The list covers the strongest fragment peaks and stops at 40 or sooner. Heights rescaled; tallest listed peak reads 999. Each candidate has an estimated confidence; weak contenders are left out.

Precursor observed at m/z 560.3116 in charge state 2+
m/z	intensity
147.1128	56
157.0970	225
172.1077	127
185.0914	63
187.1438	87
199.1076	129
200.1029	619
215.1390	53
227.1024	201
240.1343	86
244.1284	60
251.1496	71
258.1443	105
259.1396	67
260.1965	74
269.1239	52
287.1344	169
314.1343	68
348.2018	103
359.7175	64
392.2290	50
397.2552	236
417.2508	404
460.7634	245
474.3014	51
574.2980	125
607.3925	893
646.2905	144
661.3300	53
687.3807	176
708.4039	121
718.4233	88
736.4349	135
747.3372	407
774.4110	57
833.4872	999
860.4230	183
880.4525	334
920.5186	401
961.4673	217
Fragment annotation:
147.1128	y1
260.1965	y2
397.2552	y3
607.3925	y5
736.4349	y6
833.4872	y7
417.2508	y7^2
920.5186	y8
460.7634	y8^2
200.1029	b2
287.1344	b3
860.4230	b8
718.4233	y6-H2O
359.7175	y6-H2O^2
269.1239	b3-H2O
172.1077	a2
259.1396	a3
157.0970	SP-CO internal
185.0914	SP internal
199.1076	PE-CO internal
227.1024	PE internal
251.1496	IH internal
314.1343	SPE internal
348.2018	PIH internal
574.2980	PEPIH internal
687.3807	PEPIHL internal
ID: (carb)-GVSPEPIHLK (confident)
Modifications: carbamylation on the N-terminus | Elemental formula: C50H82N14O15 | Calculated mass: 1118.6084 Da | Precursor mass error: +0.2 ppm | Intensity explained: 77% | Protein match: Dynamin-1-like protein (DNM1L, O00429) | Organism: Homo sapiens | Measured neutral mass: 1118.609 Da

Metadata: Material from Homo sapiens was analysed. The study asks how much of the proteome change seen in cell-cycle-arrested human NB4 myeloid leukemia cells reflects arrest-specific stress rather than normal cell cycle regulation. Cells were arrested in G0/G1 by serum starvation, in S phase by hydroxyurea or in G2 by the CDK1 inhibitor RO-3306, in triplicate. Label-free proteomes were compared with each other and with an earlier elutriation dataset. Experimental condition: strain: NB4; material: cells; medium: RPMI-1640; method: label-free nanoLC-MS/MS, Q Exactive, Top10 HCD. The proteins were cleaved with trypsin. For these spectra the fragmentation method was HCD.